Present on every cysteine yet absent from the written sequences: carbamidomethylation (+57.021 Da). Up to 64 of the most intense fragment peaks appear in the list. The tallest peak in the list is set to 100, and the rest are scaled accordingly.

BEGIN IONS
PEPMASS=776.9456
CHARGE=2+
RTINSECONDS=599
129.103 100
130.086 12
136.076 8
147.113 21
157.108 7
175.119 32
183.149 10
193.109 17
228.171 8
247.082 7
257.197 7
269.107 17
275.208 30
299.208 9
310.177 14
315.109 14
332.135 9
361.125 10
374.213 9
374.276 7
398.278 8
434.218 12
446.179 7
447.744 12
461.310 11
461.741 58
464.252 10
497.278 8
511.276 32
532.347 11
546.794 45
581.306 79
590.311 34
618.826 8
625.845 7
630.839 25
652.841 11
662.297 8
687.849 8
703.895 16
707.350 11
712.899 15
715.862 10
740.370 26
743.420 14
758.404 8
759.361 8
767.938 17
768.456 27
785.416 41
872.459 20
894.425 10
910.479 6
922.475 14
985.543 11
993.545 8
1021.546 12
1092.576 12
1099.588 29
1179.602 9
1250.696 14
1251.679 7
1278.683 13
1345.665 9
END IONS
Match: RLAISEDHVASVKK
Confidence in the match: 0.99
Precursor error: +2.2 ppm | Matched intensity: 57% | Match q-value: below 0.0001 | From protein: Echinoderm microtubule-associated protein-like 4 (EML4, Q9HC35) | Measured neutral mass: 1551.877 Da
Fragment annotation: y1-H2O at 129.103; y1-NH3 at 130.086; y1 at 147.113; int VK at 228.171; y2-H2O at 257.197; y2 at 275.208; y3 at 374.276; y4 at 461.310; b8++ at 461.741; b9++ at 511.276; y5 at 532.347; b10++ at 546.794; b11-H2O++ at 581.306; b11++ at 590.311; b12-H2O++ at 630.839; b13++ at 703.895; prec-H2O++ at 767.938; b7 at 785.416; b8 at 922.475; a9 at 993.545; b9 at 1021.546; b10 at 1092.576; a12 at 1250.696; b12 at 1278.683

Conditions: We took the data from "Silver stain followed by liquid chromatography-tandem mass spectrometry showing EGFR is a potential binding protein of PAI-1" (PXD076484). Sample: Homo sapiens. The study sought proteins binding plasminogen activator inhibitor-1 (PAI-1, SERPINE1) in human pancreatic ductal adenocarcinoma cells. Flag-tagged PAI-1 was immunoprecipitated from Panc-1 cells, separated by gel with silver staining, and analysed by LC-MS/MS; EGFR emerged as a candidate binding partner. Sample details: strain: Panc-1; material: pancreatic ductal adenocarcinoma cells; treatment: pull-down with bait Flag-PAI-1; extract: anti-Flag immunoprecipitate. Enzymatic digestion was performed using trypsin. Spectra were acquired by HCD fragmentation; the instrument was Q Exactive Plus.